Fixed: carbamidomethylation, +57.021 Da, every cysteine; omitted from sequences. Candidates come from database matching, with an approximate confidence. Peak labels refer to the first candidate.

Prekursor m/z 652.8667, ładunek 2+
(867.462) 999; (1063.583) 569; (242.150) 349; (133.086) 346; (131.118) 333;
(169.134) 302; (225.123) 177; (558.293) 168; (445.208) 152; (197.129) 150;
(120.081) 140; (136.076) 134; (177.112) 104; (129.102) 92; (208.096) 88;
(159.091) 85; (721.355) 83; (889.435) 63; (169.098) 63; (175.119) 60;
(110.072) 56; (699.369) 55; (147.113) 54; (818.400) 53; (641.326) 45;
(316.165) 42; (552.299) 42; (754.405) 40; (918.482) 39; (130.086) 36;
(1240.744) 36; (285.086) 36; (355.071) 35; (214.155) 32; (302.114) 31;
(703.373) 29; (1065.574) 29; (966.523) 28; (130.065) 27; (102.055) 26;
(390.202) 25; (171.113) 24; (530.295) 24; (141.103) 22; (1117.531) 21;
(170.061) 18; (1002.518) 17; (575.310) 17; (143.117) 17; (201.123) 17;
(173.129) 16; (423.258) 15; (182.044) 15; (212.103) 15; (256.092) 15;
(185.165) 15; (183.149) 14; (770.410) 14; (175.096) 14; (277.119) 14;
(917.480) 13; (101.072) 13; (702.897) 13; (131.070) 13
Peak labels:
* 101.072 = Q immonium
* 102.055 = E immonium
* 120.081 = F immonium
* 129.102 = y1-H2O
* 130.086 = y1-NH3
* 136.076 = Y immonium
* 141.103 = int PA-CO
* 147.113 = y1
* 169.098 = int PA
* 169.134 = int PV-CO
* 197.129 = int PV
* 214.155 = a2
* 225.123 = b2-NH3
* 242.150 = b2
* 277.119 = int FE
* 316.165 = int PAF
* 390.202 = int FEL
* 423.258 = y3
* 445.208 = int PAFE
* 552.299 = y4
* 558.293 = int PAFEL
* 641.326 = int PVPAFE
* 699.369 = y5
* 721.355 = int PAFELY
* 770.410 = y6
* 867.462 = y7
* 966.523 = y8
* 1063.583 = y9
Shortlist:
1. LQPVPAFELYK [almost certain]
Mods: none; Formula: C64H97N13O16; Theoretical neutral mass: 1303.7176 Da; Error: +0.9 ppm; Matched intensity: 68%; Backbone bonds with an ion: 8 of 10; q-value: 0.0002; Protein match: ENT domain-containing protein (Tb11.02.2890, Q385P5); Location: 25-35; Species: Trypanosoma brucei; Neutral mass: 1303.719 Da; Order not fixed by the main ion series: L1-Q2, L9-Y10

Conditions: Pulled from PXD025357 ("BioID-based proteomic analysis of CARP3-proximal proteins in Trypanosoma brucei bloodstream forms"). Sample: Trypanosoma brucei. Enzyme used for proteolysis: trypsin. Instrument = Q Exactive. Processing: isotope clusters collapsed and converted to charge 1; other peaks left as measured.